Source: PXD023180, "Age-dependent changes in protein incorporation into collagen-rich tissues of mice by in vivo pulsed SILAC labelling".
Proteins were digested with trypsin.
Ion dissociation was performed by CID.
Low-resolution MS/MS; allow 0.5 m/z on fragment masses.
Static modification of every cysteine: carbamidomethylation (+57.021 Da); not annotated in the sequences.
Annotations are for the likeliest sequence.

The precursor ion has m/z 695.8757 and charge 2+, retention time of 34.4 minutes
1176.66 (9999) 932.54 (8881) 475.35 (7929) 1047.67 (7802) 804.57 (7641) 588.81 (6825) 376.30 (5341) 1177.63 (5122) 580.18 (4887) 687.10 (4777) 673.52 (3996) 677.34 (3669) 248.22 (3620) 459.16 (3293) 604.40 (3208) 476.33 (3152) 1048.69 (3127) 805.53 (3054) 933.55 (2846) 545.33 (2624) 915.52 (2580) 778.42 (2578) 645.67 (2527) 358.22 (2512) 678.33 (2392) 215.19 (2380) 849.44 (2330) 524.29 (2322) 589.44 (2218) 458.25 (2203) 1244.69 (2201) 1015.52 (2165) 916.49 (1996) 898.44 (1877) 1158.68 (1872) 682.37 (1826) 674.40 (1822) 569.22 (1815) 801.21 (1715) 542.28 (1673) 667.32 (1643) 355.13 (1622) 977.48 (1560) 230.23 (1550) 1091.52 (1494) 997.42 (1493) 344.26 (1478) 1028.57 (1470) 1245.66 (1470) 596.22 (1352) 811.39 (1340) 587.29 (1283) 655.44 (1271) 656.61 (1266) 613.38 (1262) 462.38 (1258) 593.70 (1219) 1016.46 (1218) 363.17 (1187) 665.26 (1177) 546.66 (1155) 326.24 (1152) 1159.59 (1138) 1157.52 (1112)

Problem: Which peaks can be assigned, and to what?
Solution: 248.22 (y2), 376.30 (y3), 475.35 (y4), 604.40 (y5), 804.57 (y7), 932.54 (y8), 1047.67 (y9), 524.29 (y9++), 1176.66 (y10), 588.81 (y10++), 645.67 (y11++), 215.19 (b2), 344.26 (b3), 459.16 (b4), 587.29 (b5), 1015.52 (b9), 1244.69 (b11), 230.23 (y2-H2O), 915.52 (y8-NH3), 1158.68 (y10-H2O), 326.24 (b3-H2O), 569.22 (b5-H2O), 682.37 (b6-H2O), 898.44 (b8-H2O), 687.10 (precursor-H2O++), 476.33 (y4 isotope), 805.53 (y7 isotope), 933.55 (y8 isotope), 1016.46 (b9 isotope), 1048.69 (y9 isotope), 1177.63 (y10 isotope), 1245.66 (b11 isotope)

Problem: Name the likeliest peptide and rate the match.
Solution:
1) TLEDQLSEVKTK [99%]

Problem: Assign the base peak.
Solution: The peak at m/z 1176.66 is the ion y10, which here means the last 10 residues (EDQLSEVKTK), charge 1+.

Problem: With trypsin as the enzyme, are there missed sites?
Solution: Missed cleavage count: 1; located after K10.